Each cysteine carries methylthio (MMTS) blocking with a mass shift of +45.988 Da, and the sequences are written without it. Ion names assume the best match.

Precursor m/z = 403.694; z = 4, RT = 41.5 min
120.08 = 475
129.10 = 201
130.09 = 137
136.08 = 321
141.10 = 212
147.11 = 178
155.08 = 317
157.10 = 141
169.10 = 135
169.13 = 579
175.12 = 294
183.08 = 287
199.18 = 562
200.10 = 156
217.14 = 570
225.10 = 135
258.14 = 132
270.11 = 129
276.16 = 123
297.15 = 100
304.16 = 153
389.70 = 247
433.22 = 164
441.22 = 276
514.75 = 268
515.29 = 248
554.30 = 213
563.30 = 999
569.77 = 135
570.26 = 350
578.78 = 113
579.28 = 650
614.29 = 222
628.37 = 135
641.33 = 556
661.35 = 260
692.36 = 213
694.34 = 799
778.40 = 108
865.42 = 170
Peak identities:
- 175.12: y1 +R
- 304.16: y2 +E
- 441.22: y3 +H
- 554.30: y4 +L
- 641.33: y5 +S
- 778.40: y6 +H
- 389.70: y6(2+)
- 865.42: y7 +S
- 433.22: y7(2+)
- 514.75: y8(2+) +Y
- 578.78: y9(2+) +Q
- 614.29: y10(2+) +A
- 569.77: y9-H2O(2+)
- 570.26: y9-NH3(2+)
- 183.08: b2-H2O
- 270.11: b3-H2O
- 297.15: PAQ internal
- 136.08: imm. Y
Call: EASPAQYSHSLHER
Certainty: 99%
Elemental formula: C68H102N22O24
Monoisotopic mass: 1610.7437 Da
Share of listed intensity explained: 36%
Bonds covered: 10 of 13
From protein: Valine/tyrosine/tryptophan amino-acid permease 1 (TAT1, P38085)
Precursor neutral mass: 1610.747 Da

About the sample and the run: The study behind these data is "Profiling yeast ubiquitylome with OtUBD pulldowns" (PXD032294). Sample origin: Saccharomyces cerevisiae. Sample details: material: whole cell lysate, affinity pulldown eluate; medium: YPD; time: mid-exponential phase. The protease here was trypsin. Source instrument: Q Exactive.